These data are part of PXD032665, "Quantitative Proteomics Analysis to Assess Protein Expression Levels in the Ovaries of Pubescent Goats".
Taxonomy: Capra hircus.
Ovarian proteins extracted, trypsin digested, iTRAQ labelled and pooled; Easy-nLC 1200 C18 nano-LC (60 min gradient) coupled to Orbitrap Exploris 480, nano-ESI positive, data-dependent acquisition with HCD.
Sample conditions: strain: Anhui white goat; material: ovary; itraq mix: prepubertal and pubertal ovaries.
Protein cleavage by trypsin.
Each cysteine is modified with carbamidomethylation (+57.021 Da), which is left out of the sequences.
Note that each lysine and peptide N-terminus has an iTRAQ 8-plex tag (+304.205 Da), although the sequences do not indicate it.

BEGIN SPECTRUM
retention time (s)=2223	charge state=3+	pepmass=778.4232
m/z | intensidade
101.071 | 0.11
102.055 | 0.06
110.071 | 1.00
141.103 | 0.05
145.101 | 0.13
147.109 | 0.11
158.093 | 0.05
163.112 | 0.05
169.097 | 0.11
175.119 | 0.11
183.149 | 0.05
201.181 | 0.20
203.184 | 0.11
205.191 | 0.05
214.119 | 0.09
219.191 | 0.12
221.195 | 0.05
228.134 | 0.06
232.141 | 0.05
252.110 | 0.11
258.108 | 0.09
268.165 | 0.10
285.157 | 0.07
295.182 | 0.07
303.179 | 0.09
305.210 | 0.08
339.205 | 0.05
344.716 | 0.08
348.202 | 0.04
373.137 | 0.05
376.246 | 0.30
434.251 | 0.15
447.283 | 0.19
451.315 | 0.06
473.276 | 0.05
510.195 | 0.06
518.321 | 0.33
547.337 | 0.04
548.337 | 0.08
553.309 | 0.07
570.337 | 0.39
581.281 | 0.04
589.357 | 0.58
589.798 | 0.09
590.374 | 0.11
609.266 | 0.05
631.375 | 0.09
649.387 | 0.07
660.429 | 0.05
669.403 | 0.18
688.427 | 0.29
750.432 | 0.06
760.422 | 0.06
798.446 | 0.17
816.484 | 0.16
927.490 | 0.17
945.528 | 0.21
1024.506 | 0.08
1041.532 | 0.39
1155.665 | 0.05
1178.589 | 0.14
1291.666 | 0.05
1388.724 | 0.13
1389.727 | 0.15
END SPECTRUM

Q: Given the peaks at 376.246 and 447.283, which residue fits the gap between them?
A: The step is 71.037; alanine (A) has residue mass 71.037 and matches it.

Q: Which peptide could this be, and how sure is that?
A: AAAAVQEPLHNEEVPAVAGR (very high)

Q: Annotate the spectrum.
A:
101.07  immonium Q
102.06  immonium E
110.07  immonium H
141.10  int. PA-CO
158.09  y1-NH3
169.10  int. PA
175.12  y1
214.12  int. AAA
228.13  int. VQ
232.14  y2
252.11  int. HN
258.11  int. QE
268.17  int. VPA
303.18  y3
305.21  intact tag
339.21  int. PAVA
348.20  int. PLH
373.14  int. NEE
376.25  b1
447.28  b2
473.28  y5
510.20  int. HNEE
518.32  b3
553.31  y6-NH3
570.34  y6
581.28  y11-NH3 2+
589.36  b4
589.80  y11 2+
660.43  a5
669.40  y7
688.43  b5
798.45  y8
816.48  b6
927.49  y9
945.53  b7
1024.51  y10-NH3
1041.53  y10
1155.67  b9
1178.59  y11
1291.67  y12
1388.72  y13
1389.73  b11-NH3

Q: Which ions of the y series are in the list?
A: y1, y2, y3, y5, y6, y7, y8, y9, y10, y11, y12 and y13.

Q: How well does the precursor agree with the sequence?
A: m/z (calc) = 778.4220; error = +1.5 ppm.

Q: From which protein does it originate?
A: DDRGK domain containing 1 (DDRGK1, A0A452DZQ6), residues 28 to 47; the same sequence is also encoded elsewhere (other genes: 1).